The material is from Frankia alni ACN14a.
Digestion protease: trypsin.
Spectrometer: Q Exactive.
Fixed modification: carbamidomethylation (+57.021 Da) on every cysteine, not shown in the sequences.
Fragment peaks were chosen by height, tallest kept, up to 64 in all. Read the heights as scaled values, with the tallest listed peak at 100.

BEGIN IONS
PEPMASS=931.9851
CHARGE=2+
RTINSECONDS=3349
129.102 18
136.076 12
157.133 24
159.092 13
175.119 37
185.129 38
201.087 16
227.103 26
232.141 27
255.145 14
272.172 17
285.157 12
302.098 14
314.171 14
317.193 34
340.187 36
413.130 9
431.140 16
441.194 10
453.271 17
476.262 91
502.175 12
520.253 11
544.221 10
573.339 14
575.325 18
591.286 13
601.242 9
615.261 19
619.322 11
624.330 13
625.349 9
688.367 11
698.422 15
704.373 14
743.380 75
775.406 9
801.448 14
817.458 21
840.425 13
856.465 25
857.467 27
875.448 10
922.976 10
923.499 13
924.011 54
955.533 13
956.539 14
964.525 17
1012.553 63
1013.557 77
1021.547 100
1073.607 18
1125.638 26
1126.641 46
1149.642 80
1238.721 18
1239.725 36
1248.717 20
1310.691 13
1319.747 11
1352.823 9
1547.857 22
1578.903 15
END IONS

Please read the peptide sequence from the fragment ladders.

The neutral mass is 1861.956 Da for the 2+ precursor at m/z 931.9851.

y series, reading in from the C-terminus, initial value water plus a proton (19.018):
y1 175.119: +156.101 = R
y2 272.172: +97.053 = P
y4 476.262: +204.090 = a gap that could be F + G
y5 591.286: +115.024 = D
y6 704.373: +113.087 = L/I
y7 817.458: +113.085 = L/I
y8 964.525: +147.067 = F
y9 1021.547: +57.022 = G
y10 1149.642: +128.095 = K
y11 1248.717: +99.075 = V
y12 1319.747: +71.030 = A
What is left from the last y ion to MH+: 543.22 = unidentified residues

b fragments, read from the N-terminus, starting with one proton (1.007):
b2 185.129: +184.122 = a gap that could be A + L/I
b3 314.171: +129.042 = E
b5 544.221: +230.050 = a mass that would fit D + D
b6 615.261: +71.040 = A

So far the sequence reads {184.122}E{230.050}AVKGFLLD{204.090}PR, with masses in place of the unread parts. Read L as L or I.

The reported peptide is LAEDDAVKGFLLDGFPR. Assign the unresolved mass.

184.122 Da is LA, whose residues add up to 184.121.
230.050 Da is DD, whose residues add up to 230.054.
204.090 Da is GF, whose residues add up to 204.090.
The peptide's calculated mass is 1861.957 Da.

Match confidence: almost certain, 99%
What each peak is: 157.133 a2 | 175.119 y1 | 185.129 b2 | 255.145 y2-NH3 | 272.172 y2 | 302.098 int. DDA | 314.171 b3 | 431.140 int. AEDD | 476.262 y4 | 544.221 b5 | 575.325 y10^2 | 591.286 y5 | 615.261 b6 | 704.373 y6 | 775.406 y14^2 | 817.458 y7 | 875.448 y16^2 | 922.976 precursor-H2O^2 | 964.525 y8 | 1021.547 y9 | 1149.642 y10 | 1248.717 y11 | 1319.747 y12